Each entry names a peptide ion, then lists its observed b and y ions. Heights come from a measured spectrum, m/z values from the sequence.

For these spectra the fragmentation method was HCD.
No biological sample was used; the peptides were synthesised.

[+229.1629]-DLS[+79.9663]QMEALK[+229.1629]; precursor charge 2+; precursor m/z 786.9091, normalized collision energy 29
345.20	78	b1
376.28	100	y1
458.28	48	b2
489.36	30	y2
560.40	60	y3
689.44	33	y4
820.48	32	y5
884.38	10	b5
948.54	50	y6
1013.42	17	b6
1084.46	9	b7
1115.54	6	y7
1197.54	11	b8
1228.62	7	y8

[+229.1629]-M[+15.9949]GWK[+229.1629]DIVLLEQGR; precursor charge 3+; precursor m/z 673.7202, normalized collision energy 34
175.12	33	y1
360.20	100	y3
546.80	100	b5++
603.34	33	b6++
709.42	33	b8++
715.41	33	y6
821.98	67	y12++
927.56	67	y8

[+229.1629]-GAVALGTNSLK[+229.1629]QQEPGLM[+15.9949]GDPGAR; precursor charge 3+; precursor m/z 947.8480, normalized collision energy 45
175.12	15	y1
246.16	2	y2
287.19	9	b1
303.18	1	y3
358.23	22	b2
400.23	100	y4
457.30	20	b3
528.33	21	b4
641.42	8	b5
698.44	5	b6
735.96	2	b11++
799.49	3	b7
799.99	1	b12++
913.53	4	b8
1000.56	3	b9
1113.65	2	b10

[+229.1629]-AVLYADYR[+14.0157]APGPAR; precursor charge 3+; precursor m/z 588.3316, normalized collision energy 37
172.11	2	y3++
175.12	17	y1
249.15	2	y5++
301.21	9	b1
343.21	2	y3
400.23	1	y4
400.28	12	b2
451.25	100	y8++
497.28	14	y5
513.36	13	b3
568.32	14	y6
598.34	2	b8++
633.86	2	b9++
676.42	6	b4
682.36	3	y12++
710.89	8	b11++
747.46	3	b5
794.94	3	b13++
862.49	25	b6
1025.55	1	b7

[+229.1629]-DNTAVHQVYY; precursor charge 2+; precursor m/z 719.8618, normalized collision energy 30
345.14	3	y2
345.20	1	b1
434.23	40	b6++
498.26	100	b7++
547.79	40	b8++
560.29	2	b3
629.32	7	b9++
631.32	8	b4
709.33	1	y5
730.39	17	b5
867.45	5	b6

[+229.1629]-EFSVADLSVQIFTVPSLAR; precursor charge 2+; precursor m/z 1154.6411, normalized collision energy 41
175.12	43	y1
246.16	7	y2
359.21	100	b1
446.27	3	y4
506.28	55	b2
543.32	44	y5
566.33	5	y10++
593.31	85	b3
642.39	15	y6
692.38	38	b4
743.44	9	y7
763.42	26	b5
878.45	98	b6
890.51	12	y8
991.53	19	b7
1003.59	7	y9
1078.56	21	b8
1131.65	9	y10
1177.63	4	b9
1230.72	5	y11
1305.69	7	b10
1317.75	8	y12
1430.84	21	y13
1545.86	4	y14
1616.90	6	y15
1715.97	2	y16
1803.00	2	y17
1950.07	2	y18